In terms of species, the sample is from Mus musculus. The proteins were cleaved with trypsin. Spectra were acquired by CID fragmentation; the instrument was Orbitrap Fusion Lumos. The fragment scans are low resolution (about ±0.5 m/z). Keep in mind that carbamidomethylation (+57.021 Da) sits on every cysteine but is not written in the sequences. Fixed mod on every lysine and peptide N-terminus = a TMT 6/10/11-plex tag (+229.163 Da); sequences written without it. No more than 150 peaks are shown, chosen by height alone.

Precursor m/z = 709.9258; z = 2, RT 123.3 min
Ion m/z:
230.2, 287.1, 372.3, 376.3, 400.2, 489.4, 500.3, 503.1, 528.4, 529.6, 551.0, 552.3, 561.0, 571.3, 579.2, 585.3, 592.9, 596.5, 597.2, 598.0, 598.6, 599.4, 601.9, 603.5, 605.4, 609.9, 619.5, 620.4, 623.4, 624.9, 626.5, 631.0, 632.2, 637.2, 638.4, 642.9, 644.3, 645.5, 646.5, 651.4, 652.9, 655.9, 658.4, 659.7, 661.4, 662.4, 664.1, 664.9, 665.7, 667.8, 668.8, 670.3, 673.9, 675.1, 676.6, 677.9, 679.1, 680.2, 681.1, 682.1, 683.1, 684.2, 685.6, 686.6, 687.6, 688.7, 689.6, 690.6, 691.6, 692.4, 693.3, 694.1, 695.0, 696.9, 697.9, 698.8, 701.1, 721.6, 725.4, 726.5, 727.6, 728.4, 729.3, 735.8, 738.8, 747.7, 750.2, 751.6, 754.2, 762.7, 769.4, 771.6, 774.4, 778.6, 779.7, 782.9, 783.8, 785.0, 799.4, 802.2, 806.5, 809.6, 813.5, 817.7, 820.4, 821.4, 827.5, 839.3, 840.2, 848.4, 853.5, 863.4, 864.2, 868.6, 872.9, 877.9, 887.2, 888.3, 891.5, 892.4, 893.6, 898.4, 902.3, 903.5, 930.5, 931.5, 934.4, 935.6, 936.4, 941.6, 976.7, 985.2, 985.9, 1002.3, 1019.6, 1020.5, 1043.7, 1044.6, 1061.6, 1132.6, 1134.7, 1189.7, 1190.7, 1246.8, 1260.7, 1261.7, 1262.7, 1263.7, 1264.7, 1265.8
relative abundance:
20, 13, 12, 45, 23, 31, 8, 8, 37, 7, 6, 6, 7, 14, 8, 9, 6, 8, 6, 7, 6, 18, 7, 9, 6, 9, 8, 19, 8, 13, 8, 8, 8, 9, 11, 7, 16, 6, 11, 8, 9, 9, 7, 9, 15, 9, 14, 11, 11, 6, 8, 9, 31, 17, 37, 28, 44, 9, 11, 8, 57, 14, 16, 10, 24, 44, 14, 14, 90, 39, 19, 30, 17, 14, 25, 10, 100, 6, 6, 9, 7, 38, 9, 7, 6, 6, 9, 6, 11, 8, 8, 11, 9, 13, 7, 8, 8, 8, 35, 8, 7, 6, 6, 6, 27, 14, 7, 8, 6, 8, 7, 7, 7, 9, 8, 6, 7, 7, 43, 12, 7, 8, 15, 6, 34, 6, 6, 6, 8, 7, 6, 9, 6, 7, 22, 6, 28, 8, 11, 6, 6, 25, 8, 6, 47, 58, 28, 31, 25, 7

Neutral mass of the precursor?
The m/z less the proton mass (1.00728), all multiplied by 2, is 1417.837 Da.

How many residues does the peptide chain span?
A total of 9 residues.

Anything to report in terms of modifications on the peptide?
No, nothing to report.

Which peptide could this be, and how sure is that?
GLQAEAMLK
Est. probability: 99%

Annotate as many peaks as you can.
701.1	parent-18^2+
691.6	y4
376.3	y1
891.5	y6
692.4	y4 isotope
728.4	b5
528.4	b3
799.4	b6
930.5	b7
489.4	y2
1043.7	b8
820.4	y5
400.2	b2
1019.6	y7
620.4	y3
599.4	b4
821.4	y5 isotope
287.1	b1
372.3	a2
892.4	y6 isotope
729.3	b5 isotope
1044.6	b8 isotope
500.3	a3
529.6	b3 isotope
931.5	b7 isotope
1020.5	y7 isotope

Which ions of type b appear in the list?
b1, b2, b3, b4, b5, b6, b7 and b8.

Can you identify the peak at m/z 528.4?
The signal at m/z 528.4 is annotated b3: the first 3 residues (GLQ), charge 1+.

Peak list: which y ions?
y1, y2, y3, y4, y5, y6 and y7.